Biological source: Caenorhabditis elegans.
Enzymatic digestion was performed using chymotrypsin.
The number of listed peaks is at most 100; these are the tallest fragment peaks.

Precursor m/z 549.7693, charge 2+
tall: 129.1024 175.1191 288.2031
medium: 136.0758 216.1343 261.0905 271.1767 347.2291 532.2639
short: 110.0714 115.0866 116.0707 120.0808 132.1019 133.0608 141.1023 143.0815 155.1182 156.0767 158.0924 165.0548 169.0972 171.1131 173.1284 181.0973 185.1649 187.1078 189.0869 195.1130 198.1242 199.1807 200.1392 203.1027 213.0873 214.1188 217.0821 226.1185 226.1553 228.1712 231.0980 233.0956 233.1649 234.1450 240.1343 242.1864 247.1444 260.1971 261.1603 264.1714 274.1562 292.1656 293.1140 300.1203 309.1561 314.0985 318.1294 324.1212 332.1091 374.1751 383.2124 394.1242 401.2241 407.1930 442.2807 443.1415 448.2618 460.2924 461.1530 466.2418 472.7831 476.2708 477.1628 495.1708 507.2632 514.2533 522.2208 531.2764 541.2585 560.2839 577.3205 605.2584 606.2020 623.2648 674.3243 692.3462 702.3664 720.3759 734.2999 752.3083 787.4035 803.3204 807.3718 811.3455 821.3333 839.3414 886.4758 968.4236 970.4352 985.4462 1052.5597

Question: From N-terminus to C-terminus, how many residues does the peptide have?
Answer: 9 residues long.

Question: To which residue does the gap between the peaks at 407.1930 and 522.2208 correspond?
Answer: The distance between the peaks is 115.0278, which fits the residue mass of aspartate (D), 115.0269.

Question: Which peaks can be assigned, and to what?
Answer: 132.10 is y1 +L; 260.20 is y2 +K; 347.23 is y3 +S; 476.27 is y4 +E; 577.32 is y5 +T; 692.35 is y6 +D; 807.37 is y7 +D; 970.44 is y8 +Y; 292.17 is b2 +KY; 407.19 is b3 +D; 522.22 is b4 +D; 623.26 is b5 +T; 752.31 is b6 +E; 839.34 is b7 +S; 242.19 is y2-H2O; 274.16 is b2-H2O; 605.26 is b5-H2O; 734.30 is b6-H2O; 821.33 is b7-H2O; 264.17 is a2; 811.35 is a7; 541.26 is precursor-NH3²⁺; 136.08 is immonium Y

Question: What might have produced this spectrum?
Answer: KYDDTESKL
Est. probability: 99%

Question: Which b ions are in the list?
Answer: b2, b3, b4, b5, b6 and b7.

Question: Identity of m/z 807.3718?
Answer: m/z 807.3718 = y7; the last 7 residues (DDTESKL), charge 1+.

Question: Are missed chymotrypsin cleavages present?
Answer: 1 missed: after Y2.

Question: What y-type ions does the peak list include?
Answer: y1, y2, y3, y4, y5, y6, y7 and y8.